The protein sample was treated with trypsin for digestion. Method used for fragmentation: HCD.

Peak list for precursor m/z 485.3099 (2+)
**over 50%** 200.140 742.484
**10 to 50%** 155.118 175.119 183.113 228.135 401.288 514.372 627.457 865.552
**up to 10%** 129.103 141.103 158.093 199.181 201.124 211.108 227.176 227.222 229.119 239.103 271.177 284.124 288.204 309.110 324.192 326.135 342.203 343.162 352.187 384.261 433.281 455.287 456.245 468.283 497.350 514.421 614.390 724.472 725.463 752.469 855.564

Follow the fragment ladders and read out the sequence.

The precursor at m/z 485.3099 with charge 2+ has a neutral mass of 968.605 Da.

Reading from the C-terminal end, the y series starts at water plus a proton (19.018):
y1 175.119: +156.101 = R
y2 288.204: +113.085 = L/I
y3 401.288: +113.084 = L/I
y4 514.372: +113.084 = L/I
y5 627.457: +113.085 = L/I
y6 742.484: +115.027 = D
y7 855.564: +113.080 = L/I
How far from the last y ion to MH+? 114.05 = N

b series, N-terminal residue first, counted from a proton (1.007):
b2 228.135: +227.128 = perhaps A + R, or L/I + N, or Q + V (order unknown)
b3 343.162: +115.027 = D
b4 456.245: +113.083 = L/I

The matching sequence is NIDIIIIR, which has a calculated mass of 968.602 Da. The ladders do not distinguish L from I.

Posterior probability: 0.99
Explained peaks: 742.48 -> y6, 200.14 -> a2, 627.46 -> y5, 514.37 -> y4, 228.14 -> b2, 175.12 -> y1, 401.29 -> y3, 342.20 -> internal IDI, 343.16 -> b3, 229.12 -> internal ID, 271.18 -> y2-NH3, 227.18 -> internal II, 288.20 -> y2, 201.12 -> internal ID-CO, 384.26 -> y3-NH3, 455.29 -> internal IDII, 199.18 -> internal II-CO, 211.11 -> b2-NH3, 724.47 -> y6-H2O, 855.56 -> y7, 326.14 -> b3-NH3, 725.46 -> y6-NH3, 456.25 -> b4, 497.35 -> y4-NH3, 158.09 -> y1-NH3